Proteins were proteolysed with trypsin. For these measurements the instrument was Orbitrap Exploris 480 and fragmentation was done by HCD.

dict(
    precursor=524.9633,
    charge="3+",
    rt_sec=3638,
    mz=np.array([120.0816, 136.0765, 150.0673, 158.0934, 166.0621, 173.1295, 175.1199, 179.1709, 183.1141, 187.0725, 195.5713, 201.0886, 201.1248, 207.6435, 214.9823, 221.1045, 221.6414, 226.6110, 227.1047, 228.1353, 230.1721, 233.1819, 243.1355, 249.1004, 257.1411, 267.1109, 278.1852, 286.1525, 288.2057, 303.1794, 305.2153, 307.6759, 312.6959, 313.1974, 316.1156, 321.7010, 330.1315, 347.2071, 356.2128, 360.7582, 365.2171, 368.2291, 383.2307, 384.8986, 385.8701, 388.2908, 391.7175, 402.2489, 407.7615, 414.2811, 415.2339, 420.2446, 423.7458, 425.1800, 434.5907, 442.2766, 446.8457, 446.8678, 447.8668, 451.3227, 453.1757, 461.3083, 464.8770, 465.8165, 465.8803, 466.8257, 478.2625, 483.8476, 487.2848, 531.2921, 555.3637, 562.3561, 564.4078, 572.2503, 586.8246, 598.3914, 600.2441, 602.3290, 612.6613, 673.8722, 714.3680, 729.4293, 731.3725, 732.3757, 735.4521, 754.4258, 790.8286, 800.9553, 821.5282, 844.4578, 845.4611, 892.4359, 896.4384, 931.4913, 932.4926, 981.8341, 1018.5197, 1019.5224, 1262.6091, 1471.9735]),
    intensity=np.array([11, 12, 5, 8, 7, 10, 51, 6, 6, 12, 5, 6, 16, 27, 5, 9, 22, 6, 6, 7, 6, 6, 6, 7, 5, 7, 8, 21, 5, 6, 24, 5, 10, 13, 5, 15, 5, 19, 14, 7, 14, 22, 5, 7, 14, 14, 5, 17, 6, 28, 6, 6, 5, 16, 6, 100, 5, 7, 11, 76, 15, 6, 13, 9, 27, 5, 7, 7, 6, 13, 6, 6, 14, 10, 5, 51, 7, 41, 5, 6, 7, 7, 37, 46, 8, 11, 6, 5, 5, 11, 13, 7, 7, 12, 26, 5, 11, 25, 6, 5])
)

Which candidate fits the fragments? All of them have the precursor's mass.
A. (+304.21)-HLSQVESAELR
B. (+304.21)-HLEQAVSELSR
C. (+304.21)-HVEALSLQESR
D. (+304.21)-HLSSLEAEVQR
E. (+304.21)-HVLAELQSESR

Option D: (+304.21)-HLSSLEAEVQR. The number of matched b and y ions is 9 for A, 6 for B, 3 for C, 16 for D and 3 for E.

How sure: 0.99
Ion assignments:
| m/z | ion |
|---|---|
| 158.0934 | y1-NH3 |
| 175.1199 | y1 |
| 221.6414 | b1²⁺ |
| 257.1411 | y4-H2O²⁺ |
| 278.1852 | b2²⁺ |
| 286.1525 | y2-NH3 |
| 303.1794 | y2 |
| 305.2153 | cleaved tag |
| 312.6959 | b3-H2O²⁺ |
| 321.7010 | b3²⁺ |
| 330.1315 | internal EAE |
| 356.2128 | b4-H2O²⁺ |
| 365.2171 | b4²⁺ |
| 402.2489 | y3 |
| 414.2811 | a1 |
| 442.2766 | b1 |
| 531.2921 | y4 |
| 555.3637 | b2 |
| 602.3290 | y5 |
| 729.4293 | b4 |
| 731.3725 | y6 |
| 844.4578 | y7 |
| 931.4913 | y8 |
| 1018.5197 | y9 |